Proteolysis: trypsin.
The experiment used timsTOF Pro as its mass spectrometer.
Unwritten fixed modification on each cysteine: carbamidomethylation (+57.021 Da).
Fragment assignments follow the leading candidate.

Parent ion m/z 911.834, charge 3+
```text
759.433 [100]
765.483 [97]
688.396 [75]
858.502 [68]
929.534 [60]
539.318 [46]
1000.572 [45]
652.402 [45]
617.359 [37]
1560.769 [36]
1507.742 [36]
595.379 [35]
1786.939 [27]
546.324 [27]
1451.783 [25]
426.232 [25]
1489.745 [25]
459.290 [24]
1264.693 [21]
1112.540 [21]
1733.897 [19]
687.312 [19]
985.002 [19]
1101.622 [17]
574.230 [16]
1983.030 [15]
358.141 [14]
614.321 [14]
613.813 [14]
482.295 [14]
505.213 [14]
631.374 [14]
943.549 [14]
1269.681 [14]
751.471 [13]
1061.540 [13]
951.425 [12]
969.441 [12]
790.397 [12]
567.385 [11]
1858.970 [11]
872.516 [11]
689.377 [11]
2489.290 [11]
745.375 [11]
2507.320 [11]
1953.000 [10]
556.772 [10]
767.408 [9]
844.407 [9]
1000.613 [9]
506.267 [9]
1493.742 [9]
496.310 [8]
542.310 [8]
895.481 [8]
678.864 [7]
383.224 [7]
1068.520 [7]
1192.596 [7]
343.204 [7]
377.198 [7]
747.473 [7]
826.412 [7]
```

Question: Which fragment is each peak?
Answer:
m/z 459.290: y4
m/z 546.324: y5 +S
m/z 617.359: y6 +A
m/z 688.396: y7 +A
m/z 759.433: y8 +A
m/z 858.502: y9 +V
m/z 929.534: y10 +A
m/z 1000.572: y11 +A
m/z 1101.622: y12 +T
m/z 1264.693: y13 +Y
m/z 689.377: y14^2+ +L
m/z 985.002: y19^2+
m/z 2507.320: y25
m/z 496.310: b5
m/z 595.379: b6 +V
m/z 652.402: b7 +G
m/z 765.483: b8 +L
m/z 1269.681: b12
m/z 1733.897: b16
m/z 542.310: y12-H2O^2+
m/z 1061.540: y21-NH3^2+
m/z 2489.290: y25-H2O
m/z 747.473: b8-H2O
m/z 1451.783: b14-H2O
m/z 1786.939: b17-H2O
m/z 567.385: a6
m/z 358.141: internal PME
m/z 383.224: internal LPTA
m/z 426.232: internal PTAVG
m/z 505.213: internal PMEF
m/z 539.318: internal PTAVGL

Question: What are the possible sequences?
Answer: ILPTAVGLPMEFSLYTAAVAAASVNVK
Probability: 99%
Runners-up: none

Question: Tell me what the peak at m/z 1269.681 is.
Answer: m/z 1269.681 represents b12, namely the first 12 residues (ILPTAVGLPMEF), charge 1+.